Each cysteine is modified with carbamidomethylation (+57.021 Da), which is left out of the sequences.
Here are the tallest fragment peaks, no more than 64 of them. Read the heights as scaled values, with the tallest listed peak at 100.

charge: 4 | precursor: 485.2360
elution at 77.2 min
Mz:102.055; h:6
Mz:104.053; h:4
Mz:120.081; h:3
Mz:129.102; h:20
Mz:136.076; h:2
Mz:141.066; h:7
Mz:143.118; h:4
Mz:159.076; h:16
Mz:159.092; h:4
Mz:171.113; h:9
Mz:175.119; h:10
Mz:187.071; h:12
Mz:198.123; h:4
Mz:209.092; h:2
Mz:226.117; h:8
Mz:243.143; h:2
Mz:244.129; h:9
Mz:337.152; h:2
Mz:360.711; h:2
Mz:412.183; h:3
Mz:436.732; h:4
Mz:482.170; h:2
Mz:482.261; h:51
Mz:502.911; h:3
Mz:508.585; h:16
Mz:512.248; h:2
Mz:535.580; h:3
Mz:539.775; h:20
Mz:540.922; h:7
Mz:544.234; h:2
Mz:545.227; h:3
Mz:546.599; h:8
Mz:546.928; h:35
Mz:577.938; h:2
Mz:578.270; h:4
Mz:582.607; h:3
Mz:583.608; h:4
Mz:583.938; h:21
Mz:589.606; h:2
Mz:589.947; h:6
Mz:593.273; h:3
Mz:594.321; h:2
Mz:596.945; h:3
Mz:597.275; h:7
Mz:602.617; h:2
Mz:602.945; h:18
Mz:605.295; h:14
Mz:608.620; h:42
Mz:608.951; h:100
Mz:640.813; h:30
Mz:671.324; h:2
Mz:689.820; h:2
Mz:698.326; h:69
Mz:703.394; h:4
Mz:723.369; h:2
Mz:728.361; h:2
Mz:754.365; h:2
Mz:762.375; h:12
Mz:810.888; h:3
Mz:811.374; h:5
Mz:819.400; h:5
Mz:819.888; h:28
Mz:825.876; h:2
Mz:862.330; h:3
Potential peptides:
#1 IGEN[Deamidated]KDAMDGWFRLER: low, 50%
#2 IGENKDAMDGWFRLER selected as M+1: low, 45%
Measured neutral mass: 1936.915 Da
Ions assigned for the first candidate:
immonium E 102.055
immonium M 104.053
immonium F 120.081
a2 143.118
internal GE-CO 159.076
immonium W 159.092
b2 171.113
y1 175.119
internal GE 187.071
internal N[Deamidated]K 244.129
y5++ 360.711
y7++ 482.261
y12+++ 508.585
y8++ 539.775
y13+++ 546.928
y14+++ 589.947
y9++ 605.295
y15+++ 608.951
y10++ 640.813
y11-NH3++ 689.820
y11++ 698.326
y5-NH3 703.394
y12++ 762.375
y13-H2O++ 810.888
y13-NH3++ 811.374
y13++ 819.888

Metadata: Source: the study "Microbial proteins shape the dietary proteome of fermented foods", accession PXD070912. Proteins were proteolysed with trypsin. Tandem mass spectra were obtained on Orbitrap Exploris 480 by means of HCD fragmentation.